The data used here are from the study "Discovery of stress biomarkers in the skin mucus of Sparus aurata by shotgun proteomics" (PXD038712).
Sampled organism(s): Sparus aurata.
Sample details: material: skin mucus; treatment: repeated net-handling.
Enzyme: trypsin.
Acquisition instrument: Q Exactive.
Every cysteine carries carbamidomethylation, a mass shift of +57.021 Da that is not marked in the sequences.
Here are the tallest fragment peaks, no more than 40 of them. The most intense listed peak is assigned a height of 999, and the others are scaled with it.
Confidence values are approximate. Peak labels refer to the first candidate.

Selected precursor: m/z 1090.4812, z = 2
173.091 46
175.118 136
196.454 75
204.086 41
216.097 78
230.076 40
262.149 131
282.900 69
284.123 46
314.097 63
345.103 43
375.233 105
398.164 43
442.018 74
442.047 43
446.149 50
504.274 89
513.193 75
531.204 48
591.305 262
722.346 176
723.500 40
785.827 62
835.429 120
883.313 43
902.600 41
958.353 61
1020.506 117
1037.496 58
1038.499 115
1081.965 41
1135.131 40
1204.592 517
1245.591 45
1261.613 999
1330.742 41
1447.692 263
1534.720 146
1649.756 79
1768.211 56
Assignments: y1 +R 175.118, y2 +S 262.149, y3 +I 375.233, y4 +E 504.274, y5 +S 591.305, y6 +M 722.346, y7 +L 835.429, y9 +GQ 1020.506, y11 +PS 1204.592, y12 +G 1261.613, y13 +W 1447.692, y14 +S 1534.720, y15 +D 1649.756, b5 531.204, b3-H2O 284.123, b4-H2O 398.164, b5-H2O 513.193, b9-H2O 958.353, a2 173.091, precursor-NH3++ 1081.965, int TN 216.097, int ND 230.076, int NDD 345.103, int TNDD 446.149
Candidates: {"EATNDDSWGPSGQLMSEISR": "confident, 99%"}
Mods: none
Error: -0.4 ppm
Matched intensity: 80%
Backbone bonds with an ion: 13 of 19
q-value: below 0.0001
Measured neutral mass: 2178.948 Da